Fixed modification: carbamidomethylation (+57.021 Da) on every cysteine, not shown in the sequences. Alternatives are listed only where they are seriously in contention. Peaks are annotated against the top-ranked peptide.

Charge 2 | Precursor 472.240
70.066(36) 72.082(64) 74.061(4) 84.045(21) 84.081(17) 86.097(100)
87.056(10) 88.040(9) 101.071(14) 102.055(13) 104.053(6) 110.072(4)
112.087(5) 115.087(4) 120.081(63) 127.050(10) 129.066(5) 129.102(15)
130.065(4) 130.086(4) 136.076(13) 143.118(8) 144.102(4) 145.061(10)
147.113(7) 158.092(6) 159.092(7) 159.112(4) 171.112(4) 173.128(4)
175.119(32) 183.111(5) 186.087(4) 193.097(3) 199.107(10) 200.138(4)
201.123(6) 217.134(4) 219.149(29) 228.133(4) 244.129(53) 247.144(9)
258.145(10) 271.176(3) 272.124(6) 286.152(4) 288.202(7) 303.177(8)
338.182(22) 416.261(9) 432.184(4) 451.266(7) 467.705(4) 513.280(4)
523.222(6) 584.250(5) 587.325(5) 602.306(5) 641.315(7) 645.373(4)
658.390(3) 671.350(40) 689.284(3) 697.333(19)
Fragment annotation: imm V (72.082), imm L/I (86.097), imm D (88.040), imm M (104.053), imm R-NH3 (112.087), imm F (120.081), imm Y (136.076), y(1)-NH3 (158.092), y(1) (175.119), a(2) (219.149), b(2) (247.144), y(2) (338.182), internal-LMDY (523.222), y(4) (584.250), y(5) (697.333)
Candidate peptides:
1) FVLMDYR, probability 0.90
Formula: C44H66N10O11S
Intensity explained: 47%
Cleavages seen: 4 of 6
Precursor neutral mass: 942.465 Da

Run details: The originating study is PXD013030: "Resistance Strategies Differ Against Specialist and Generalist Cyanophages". Experimental condition: organism: Synechococcus; treatment: cyanophage infection. Digested with trypsin. Instrument: Q Exactive (fragmentation by HCD).